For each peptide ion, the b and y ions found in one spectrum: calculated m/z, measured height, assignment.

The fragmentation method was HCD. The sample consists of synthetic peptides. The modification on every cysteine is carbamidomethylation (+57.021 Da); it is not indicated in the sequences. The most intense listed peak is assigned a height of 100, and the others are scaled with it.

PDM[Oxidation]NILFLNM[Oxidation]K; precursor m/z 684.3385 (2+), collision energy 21
408.191   50 y3+
587.249   50 b5+
668.344   100 y5+
700.333   50 b6+
781.428   100 y6+

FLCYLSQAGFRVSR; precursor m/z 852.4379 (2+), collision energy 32
175.119   85 y1+
261.160   22 b2+
361.219   22 y3+
421.190   100 b3+
460.757   19 y8++
584.254   37 b4+
642.346   18 y11++
722.362   53 y12++
778.904   16 y13++
1007.538   40 y9+
1120.622   13 y10+

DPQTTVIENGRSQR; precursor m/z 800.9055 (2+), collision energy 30
175.119   7 y1+
390.210   4 y3+
442.193   4 b4+
603.332   48 y5+
642.309   7 b6+
743.392   100 y13++
755.393   4 b7+
884.436   11 b8+

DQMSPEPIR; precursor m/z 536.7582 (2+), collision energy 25
175.119   4 y1+
244.093   99 b2+
306.179   7 y5++
349.695   2 y6++
375.133   23 b3+
385.256   12 y3+
415.215   2 y7++
462.165   20 b4+
514.298   3 y4+
611.351   100 y5+
688.261   1 b6+
698.383   73 y6+
829.424   78 y7+